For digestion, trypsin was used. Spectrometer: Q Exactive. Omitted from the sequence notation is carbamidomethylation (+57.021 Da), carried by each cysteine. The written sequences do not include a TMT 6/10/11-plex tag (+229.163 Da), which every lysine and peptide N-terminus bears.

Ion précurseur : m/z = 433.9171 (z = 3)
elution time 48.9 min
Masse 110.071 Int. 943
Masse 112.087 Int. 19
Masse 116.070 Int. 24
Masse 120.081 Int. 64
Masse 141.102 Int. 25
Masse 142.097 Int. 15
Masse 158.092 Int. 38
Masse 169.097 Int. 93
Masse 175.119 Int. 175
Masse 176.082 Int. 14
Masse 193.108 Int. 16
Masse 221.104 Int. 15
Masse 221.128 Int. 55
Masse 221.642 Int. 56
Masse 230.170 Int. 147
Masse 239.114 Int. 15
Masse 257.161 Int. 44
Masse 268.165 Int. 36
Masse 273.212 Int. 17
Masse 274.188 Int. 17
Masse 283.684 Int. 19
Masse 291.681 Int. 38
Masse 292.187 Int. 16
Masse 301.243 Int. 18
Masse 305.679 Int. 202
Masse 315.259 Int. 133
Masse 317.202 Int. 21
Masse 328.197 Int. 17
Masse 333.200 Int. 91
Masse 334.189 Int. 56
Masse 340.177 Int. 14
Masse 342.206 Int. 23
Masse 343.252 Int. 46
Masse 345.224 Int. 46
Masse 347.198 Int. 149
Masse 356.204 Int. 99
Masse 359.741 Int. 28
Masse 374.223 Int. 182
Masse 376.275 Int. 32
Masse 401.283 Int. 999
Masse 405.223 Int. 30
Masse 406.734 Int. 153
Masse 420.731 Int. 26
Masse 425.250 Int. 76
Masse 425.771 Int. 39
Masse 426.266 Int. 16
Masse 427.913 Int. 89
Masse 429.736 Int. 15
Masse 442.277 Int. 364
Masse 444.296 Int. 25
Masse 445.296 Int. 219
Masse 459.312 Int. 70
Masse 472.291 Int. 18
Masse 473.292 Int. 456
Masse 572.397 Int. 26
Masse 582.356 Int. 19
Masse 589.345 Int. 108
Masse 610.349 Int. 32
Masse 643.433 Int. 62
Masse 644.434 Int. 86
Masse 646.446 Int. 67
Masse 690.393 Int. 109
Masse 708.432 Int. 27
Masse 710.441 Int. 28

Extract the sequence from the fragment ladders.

The precursor has m/z 433.9171 and charge 3+, which gives a neutral mass of 1298.729 Da.

y series, C-terminal residue first, counted from water plus a proton (19.018):
y1 175.119: +156.101 = R
y2 274.188: +99.069 = V
y3 345.224: +71.036 = A
y4 442.277: +97.053 = P
y5 589.345: +147.068 = F
y6 690.393: +101.048 = T
Intact peptide (MH+) less the final y ion: 609.34 = a gap (residues unknown)

b series, read from the N-terminus, starting from a proton (1.007):
b1 317.202: +316.195 = S with the terminal +229.16
b2 374.223: +57.021 = G
b3 473.292: +99.069 = V
b4 610.349: +137.057 = H

Match: SGVHTFPAVR, calculated mass 1298.730 Da.

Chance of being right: 99%
Fragment matches:
110.071	H immonium
112.087	R-NH3 immonium
120.081	F immonium
141.102	int(PA-CO)
158.092	y1-NH3
169.097	int(PA)
175.119	y1
221.104	int(HT-H2O)
221.642	y4^2
230.170	whole tag
239.114	int(HT)
257.161	y2-NH3
268.165	int(PAV)
274.188	y2
305.679	b4^2
317.202	b1
328.197	y3-NH3
345.224	y3
347.198	b5-H2O^2
356.204	b5^2
374.223	b2
405.223	y7-H2O^2
420.731	b6-H2O^2
425.250	y4-NH3
427.913	p-H2O^3
429.736	b6^2
442.277	y4
445.296	a3
473.292	b3
582.356	a4
589.345	y5
610.349	b4
690.393	y6